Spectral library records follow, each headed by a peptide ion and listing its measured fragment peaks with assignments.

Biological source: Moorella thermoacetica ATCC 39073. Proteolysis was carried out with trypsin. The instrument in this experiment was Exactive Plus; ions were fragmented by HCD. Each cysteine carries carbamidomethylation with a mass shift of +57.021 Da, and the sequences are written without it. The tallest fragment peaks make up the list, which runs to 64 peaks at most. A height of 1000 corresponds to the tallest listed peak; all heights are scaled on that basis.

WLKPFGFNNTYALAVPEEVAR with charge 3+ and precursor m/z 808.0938
169.13 Th, 78 [VP-28 internal]
171.11 Th, 60 [AV internal]
173.13 Th, 130
175.12 Th, 253 [y1]
183.11 Th, 65
183.15 Th, 99
185.13 Th, 102 [AL internal]
185.16 Th, 80
187.11 Th, 63
197.13 Th, 87 [VP internal]
199.18 Th, 62
201.12 Th, 159 [EV-28 internal]
211.14 Th, 85
212.10 Th, 80
213.16 Th, 88
215.14 Th, 104
227.10 Th, 75 [PE internal]
228.13 Th, 61
229.12 Th, 97 [EV internal]
240.13 Th, 73
243.13 Th, 64
244.16 Th, 122
272.18 Th, 133 [a2]
293.11 Th, 72
341.14 Th, 70
350.68 Th, 126 [y6^2]
474.26 Th, 95 [y4]
591.31 Th, 144
603.31 Th, 91 [y5]
644.32 Th, 73
683.34 Th, 66 [y6-17]
700.36 Th, 1000 [y6]
703.37 Th, 152
705.37 Th, 68
720.35 Th, 68 [b12^2]
729.36 Th, 93
790.39 Th, 68
791.39 Th, 136
798.90 Th, 57
799.42 Th, 327 [y7]
833.41 Th, 68
842.44 Th, 96
870.46 Th, 405 [y8]
903.48 Th, 66
904.48 Th, 107
905.47 Th, 57
971.48 Th, 65
983.55 Th, 211 [y9]
990.51 Th, 57 [b8]
1018.51 Th, 55
1051.54 Th, 84
1053.54 Th, 55 [y19-17^2]
1054.59 Th, 241 [y10]
1072.52 Th, 270
1122.58 Th, 72
1133.54 Th, 74
1171.59 Th, 122
1217.64 Th, 88 [y11]
1246.61 Th, 62
1251.62 Th, 55
1272.64 Th, 65
1286.64 Th, 58
1287.64 Th, 84
1329.66 Th, 146
Assignment confidence: almost certain, 99%